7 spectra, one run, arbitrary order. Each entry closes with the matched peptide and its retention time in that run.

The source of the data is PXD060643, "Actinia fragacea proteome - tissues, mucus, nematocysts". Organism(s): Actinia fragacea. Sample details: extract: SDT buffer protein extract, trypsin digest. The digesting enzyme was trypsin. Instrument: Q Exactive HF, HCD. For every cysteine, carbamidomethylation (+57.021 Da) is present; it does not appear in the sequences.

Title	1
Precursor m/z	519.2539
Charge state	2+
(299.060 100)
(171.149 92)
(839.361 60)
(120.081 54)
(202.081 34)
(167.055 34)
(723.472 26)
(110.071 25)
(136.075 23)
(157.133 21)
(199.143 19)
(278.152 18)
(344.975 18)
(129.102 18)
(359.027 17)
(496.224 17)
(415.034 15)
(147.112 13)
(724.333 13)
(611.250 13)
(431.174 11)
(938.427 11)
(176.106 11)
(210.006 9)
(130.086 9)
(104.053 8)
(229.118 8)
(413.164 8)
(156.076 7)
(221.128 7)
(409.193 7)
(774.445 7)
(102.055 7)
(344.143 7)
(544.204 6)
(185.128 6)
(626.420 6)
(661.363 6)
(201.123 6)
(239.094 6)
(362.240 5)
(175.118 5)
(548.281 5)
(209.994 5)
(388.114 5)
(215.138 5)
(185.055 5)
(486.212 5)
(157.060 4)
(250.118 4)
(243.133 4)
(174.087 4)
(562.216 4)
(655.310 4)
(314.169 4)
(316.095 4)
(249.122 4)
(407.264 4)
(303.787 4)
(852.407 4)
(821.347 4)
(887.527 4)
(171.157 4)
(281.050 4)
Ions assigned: 104.053 [immonium M], 129.102 [y1-H2O], 130.086 [y1-NH3], 147.112 [y1], 171.149 [a2], 199.143 [b2], 278.152 [y2], 314.169 [b3], 344.143 [int. DLD], 409.193 [y3], 431.174 [int. DLDS], 496.224 [y4], 611.250 [y5], 724.333 [y6], 821.347 [y7-H2O], 839.361 [y7], 938.427 [y8]
Best candidate: VVDLDSMMK [99%]
tR = 45.8 min

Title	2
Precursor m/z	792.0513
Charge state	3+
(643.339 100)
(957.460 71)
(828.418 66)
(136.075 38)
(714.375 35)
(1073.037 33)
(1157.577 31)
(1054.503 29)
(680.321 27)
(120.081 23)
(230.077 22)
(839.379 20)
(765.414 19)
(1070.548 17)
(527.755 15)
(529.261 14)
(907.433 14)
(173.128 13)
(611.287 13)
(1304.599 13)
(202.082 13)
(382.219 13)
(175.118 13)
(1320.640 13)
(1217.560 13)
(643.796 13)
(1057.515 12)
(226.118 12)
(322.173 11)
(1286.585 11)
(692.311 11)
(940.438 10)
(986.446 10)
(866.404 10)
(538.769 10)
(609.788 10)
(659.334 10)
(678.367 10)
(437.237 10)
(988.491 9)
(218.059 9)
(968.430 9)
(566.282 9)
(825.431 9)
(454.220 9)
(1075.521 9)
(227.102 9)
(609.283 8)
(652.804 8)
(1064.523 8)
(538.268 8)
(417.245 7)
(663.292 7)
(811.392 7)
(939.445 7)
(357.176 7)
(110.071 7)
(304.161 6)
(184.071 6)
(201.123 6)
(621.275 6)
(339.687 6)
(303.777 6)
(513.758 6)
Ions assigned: 120.081 [immonium F], 136.075 [immonium Y], 173.128 [int. SI-CO], 175.118 [y1], 201.123 [int. SI], 202.082 [a2], 226.118 [int. PQ], 227.102 [int. PE], 230.077 [b2], 304.161 [y2], 322.173 [y5^2+], 357.176 [int. IEN], 382.219 [int. PQR], 417.245 [y3], 454.220 [b8^2+], 527.755 [b9^2+], 529.261 [y4-NH3], 609.283 [b10^2+], 609.788 [b10^2+ iso1], 611.287 [b5], 643.339 [y5], 643.796 [b11-H2O^2+], 652.804 [b11^2+], 678.367 [int. PQRPQA], 714.375 [y6], 811.392 [y7-NH3], 828.418 [y7], 866.404 [b15^2+], 907.433 [b8], 939.445 [y8-H2O], 940.438 [y8-NH3], 957.460 [y8], 1054.503 [b9], 1064.523 [y18-NH3^2+], 1070.548 [y9], 1073.037 [y18^2+], 1157.577 [y10], 1217.560 [b10], 1286.585 [b11-H2O], 1304.599 [b11], 1320.640 [y11]
Best candidate: NDPQRPQAFYSIENAPEIER [99%]
tR = 47.5 min

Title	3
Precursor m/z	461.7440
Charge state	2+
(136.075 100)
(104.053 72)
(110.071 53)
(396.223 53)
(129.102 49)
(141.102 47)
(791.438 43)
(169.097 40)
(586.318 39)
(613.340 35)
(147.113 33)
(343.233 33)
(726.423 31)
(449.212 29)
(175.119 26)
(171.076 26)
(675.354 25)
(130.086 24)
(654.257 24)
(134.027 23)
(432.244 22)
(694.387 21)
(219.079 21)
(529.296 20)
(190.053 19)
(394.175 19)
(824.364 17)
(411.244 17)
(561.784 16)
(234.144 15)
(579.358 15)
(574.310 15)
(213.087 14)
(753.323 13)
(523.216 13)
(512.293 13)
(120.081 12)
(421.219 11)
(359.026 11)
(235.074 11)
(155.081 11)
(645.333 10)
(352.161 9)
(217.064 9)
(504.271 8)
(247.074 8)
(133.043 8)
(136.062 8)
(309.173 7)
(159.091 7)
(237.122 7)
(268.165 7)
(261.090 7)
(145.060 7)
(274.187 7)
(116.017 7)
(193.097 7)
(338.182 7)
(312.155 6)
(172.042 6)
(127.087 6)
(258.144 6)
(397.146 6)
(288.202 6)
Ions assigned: 104.053 [immonium M], 110.071 [immonium H], 129.102 [y1-H2O], 130.086 [y1-NH3], 147.113 [y1], 312.155 [int. PDV], 343.233 [y3], 352.161 [int. DVH], 396.223 [y7^2+], 449.212 [int. PDVH], 579.358 [y5], 645.333 [int. PDVHPV], 694.387 [y6], 791.438 [y7]
Best candidate: MPDVHPVK [99%]
tR = 16.2 min

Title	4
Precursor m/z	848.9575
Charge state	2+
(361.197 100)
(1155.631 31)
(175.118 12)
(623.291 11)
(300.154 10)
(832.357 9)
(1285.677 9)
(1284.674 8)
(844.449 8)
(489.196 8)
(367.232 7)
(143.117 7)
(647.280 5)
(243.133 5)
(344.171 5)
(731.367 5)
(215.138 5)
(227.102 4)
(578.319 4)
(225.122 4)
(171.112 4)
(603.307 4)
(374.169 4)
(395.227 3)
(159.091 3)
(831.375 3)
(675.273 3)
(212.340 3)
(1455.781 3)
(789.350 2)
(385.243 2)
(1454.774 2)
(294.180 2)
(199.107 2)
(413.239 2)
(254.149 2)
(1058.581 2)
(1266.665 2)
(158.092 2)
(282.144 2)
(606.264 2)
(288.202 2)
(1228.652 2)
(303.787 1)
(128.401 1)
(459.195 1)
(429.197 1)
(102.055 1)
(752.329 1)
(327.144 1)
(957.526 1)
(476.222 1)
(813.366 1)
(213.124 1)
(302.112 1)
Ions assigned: 102.055 [a1], 158.092 [y1-NH3], 175.118 [y1], 215.138 [a2], 225.122 [b2-H2O], 243.133 [b2], 282.144 [b3-H2O], 288.202 [y2], 300.154 [b3], 385.243 [a4], 395.227 [b4-H2O], 413.239 [b4], 429.197 [int. GEEL], 578.319 [y10^2+], 603.307 [y5], 731.367 [y6], 844.449 [y7], 957.526 [y8], 1058.581 [y9], 1155.631 [y10], 1266.665 [y11-H2O], 1284.674 [y11], 1285.677 [y11 iso1], 1454.774 [y13], 1455.781 [y13 iso1]
Best candidate: ELGIEPTIIQGEELR [99%]
tR = 60.8 min

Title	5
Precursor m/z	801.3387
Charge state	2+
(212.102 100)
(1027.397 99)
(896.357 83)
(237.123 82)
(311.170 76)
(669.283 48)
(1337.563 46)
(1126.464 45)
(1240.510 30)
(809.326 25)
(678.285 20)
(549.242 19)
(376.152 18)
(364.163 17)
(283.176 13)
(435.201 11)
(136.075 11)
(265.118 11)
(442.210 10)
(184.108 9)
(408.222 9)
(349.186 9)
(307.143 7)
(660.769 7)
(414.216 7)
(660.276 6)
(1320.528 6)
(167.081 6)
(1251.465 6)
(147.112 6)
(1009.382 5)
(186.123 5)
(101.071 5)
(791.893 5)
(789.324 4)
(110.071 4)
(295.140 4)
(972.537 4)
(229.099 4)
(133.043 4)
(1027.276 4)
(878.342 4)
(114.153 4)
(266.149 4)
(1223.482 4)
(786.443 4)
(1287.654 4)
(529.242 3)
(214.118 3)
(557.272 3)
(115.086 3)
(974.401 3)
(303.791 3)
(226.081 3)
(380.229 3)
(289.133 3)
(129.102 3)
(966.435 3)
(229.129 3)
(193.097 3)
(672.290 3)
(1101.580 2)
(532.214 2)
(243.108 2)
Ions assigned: 129.102 [y1-H2O], 133.043 [immonium C(cam)], 136.075 [immonium Y], 147.112 [y1], 184.108 [int. PN-CO], 186.123 [int. NV-CO], 212.102 [int. PN], 214.118 [int. NV], 237.123 [a2], 243.108 [int. NAG], 265.118 [b2], 289.133 [y2-H2O], 307.143 [y2], 311.170 [int. PNV], 364.163 [y3], 435.201 [y4], 442.210 [int. PNVM], 529.242 [int. PNVMS], 532.214 [y5-NH3], 549.242 [y5], 557.272 [b5-H2O], 660.276 [y6-H2O], 660.769 [y12-NH3^2+], 669.283 [y12^2+], 678.285 [y6], 809.326 [y7], 878.342 [y8-H2O], 896.357 [y8], 1009.382 [y9-H2O], 1027.397 [y9], 1126.464 [y10], 1223.482 [y11-NH3], 1240.510 [y11], 1320.528 [y12-NH3], 1337.563 [y12]
Best candidate: TYPNVMSMENAGCK [99%]
tR = 40.9 min

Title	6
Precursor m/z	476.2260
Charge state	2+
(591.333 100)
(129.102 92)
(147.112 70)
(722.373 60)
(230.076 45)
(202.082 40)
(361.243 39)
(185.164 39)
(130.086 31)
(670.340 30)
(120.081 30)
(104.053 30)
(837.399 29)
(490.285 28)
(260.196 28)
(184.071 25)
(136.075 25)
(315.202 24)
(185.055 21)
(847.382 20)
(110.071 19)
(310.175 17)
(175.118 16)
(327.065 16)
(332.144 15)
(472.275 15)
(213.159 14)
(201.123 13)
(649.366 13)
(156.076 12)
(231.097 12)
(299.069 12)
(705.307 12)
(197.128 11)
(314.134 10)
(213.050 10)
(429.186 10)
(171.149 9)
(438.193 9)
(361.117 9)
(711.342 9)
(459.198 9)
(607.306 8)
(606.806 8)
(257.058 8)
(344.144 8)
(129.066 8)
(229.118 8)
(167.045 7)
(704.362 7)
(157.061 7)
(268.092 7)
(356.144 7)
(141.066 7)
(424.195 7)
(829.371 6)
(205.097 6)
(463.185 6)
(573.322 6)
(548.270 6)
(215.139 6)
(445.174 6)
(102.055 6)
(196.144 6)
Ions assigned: 102.055 [immonium E], 104.053 [immonium M], 129.102 [y1-H2O], 130.086 [y1-NH3], 147.112 [y1], 197.128 [int. TL-H2O], 202.082 [a2], 213.050 [b2-NH3], 215.139 [int. TL], 230.076 [b2], 231.097 [int. TE], 260.196 [y2], 314.134 [int. TET-H2O], 332.144 [int. TET], 361.117 [b3], 361.243 [y3], 463.185 [int. MTET], 472.275 [y4-H2O], 490.285 [y4], 573.322 [y5-H2O], 591.333 [y5], 704.362 [y6-H2O], 722.373 [y6], 837.399 [y7]
Best candidate: NDMTETLK [99%]
tR = 20.2 min

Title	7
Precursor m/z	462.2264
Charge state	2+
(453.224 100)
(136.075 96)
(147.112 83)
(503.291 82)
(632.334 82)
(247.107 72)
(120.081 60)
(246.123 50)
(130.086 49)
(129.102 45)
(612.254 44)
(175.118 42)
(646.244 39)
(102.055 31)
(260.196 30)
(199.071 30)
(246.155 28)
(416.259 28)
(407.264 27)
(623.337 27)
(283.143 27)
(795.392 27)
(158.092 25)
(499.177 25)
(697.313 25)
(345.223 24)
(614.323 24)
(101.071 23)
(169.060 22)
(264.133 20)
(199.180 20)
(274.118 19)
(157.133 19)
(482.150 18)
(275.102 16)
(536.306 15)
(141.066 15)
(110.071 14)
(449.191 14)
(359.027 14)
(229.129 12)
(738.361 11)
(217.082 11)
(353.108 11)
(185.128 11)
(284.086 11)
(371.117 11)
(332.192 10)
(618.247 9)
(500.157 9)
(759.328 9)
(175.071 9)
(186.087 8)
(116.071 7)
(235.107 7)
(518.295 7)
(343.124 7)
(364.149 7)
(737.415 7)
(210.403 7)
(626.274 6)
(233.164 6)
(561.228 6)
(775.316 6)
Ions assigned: 101.071 [a1], 102.055 [immonium E], 120.081 [immonium F], 129.102 [y1-H2O], 130.086 [y1-NH3], 147.112 [y1], 158.092 [a2], 169.060 [b2-NH3], 186.087 [b2], 260.196 [y2], 284.086 [b3-NH3], 364.149 [int. SEF], 371.117 [b4-NH3], 407.264 [y3], 453.224 [precursor-H2O^2+], 499.177 [b5-H2O], 500.157 [b5-NH3], 518.295 [y4-H2O], 536.306 [y4], 623.337 [y5], 646.244 [b6-H2O], 738.361 [y6], 759.328 [b7-H2O], 795.392 [y7]
Best candidate: QGDSEFLK [99%]
tR = 22.4 min